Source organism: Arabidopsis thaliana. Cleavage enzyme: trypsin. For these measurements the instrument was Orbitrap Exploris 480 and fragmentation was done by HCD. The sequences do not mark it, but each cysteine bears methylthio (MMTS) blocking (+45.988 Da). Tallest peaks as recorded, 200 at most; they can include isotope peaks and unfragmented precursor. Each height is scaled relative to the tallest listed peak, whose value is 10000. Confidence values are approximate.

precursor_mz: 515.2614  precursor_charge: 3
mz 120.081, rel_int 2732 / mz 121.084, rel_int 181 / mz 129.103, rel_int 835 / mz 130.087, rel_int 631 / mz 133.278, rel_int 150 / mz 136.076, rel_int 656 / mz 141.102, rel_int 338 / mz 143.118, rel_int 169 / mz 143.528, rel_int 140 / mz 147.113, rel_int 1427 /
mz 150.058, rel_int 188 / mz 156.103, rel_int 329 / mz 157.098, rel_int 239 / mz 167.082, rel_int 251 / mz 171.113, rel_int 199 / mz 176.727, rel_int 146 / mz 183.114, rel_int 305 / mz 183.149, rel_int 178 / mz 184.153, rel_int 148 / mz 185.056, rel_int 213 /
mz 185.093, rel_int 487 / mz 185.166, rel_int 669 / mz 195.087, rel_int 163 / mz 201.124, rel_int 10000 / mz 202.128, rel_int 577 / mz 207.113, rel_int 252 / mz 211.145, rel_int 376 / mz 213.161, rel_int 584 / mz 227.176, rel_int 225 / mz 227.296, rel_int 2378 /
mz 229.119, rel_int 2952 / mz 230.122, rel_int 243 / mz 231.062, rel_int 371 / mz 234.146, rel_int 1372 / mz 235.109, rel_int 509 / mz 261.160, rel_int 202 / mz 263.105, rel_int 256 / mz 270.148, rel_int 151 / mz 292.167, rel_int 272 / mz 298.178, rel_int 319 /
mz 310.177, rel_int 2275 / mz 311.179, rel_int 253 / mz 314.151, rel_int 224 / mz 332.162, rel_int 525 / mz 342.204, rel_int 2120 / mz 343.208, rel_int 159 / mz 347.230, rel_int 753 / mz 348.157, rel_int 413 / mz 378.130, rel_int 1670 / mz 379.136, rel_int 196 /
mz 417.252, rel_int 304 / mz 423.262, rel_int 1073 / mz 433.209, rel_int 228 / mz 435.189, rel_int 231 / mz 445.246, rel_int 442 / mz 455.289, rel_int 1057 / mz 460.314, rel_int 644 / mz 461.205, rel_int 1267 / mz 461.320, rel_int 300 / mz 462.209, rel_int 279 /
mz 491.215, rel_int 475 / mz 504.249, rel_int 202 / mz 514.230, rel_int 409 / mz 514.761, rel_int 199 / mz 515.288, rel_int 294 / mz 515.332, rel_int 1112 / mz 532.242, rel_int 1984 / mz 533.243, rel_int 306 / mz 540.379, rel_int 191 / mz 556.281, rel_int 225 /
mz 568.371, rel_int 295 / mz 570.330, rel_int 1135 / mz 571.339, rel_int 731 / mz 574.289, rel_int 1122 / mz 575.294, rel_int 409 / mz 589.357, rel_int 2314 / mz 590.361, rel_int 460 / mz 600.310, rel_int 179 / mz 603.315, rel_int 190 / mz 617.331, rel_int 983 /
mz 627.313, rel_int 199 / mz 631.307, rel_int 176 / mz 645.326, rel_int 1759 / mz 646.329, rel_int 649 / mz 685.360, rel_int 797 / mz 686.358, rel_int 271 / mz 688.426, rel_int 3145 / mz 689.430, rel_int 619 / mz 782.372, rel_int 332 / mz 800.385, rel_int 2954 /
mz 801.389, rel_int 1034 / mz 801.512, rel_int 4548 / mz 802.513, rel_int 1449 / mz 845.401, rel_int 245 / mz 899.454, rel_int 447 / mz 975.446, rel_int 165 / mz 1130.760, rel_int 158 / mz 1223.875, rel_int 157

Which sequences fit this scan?
IPSFEAVDDFLYK
Confidence in the match: firm
Close rivals: none

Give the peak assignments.
y6: 800.385
imm. F: 120.081
y2: 310.177
int(PSFEA): 532.242
b6: 645.326
int(DDF): 378.130
y1: 147.113
int(PSFE): 461.205
y4: 570.330
b5: 574.289
y3: 423.262
y6 isotope: 801.389
a6: 617.331
y1-18: 129.103
y5: 685.360
y4 isotope: 571.339
imm. Y: 136.076
b6 isotope: 646.329
y1-17: 130.087
int(PSF): 332.162
int(DDFL): 491.215
y7: 899.454
b4: 445.246
int(FEA): 348.157
b5 isotope: 575.294
b2: 211.145
y6-18: 782.372
b3: 298.178
int(PSFEA) isotope: 533.243
a4: 417.252
int(PSFE) isotope: 462.209
y2-18: 292.167
y5 isotope: 686.358
y2 isotope: 311.179
int(SFEA): 435.189
b5-18: 556.281
int(PSF-18): 314.151
b6-18: 627.313
int(DDF) isotope: 379.136
imm. F isotope: 121.084
a2: 183.149
int(PSFEAV): 631.307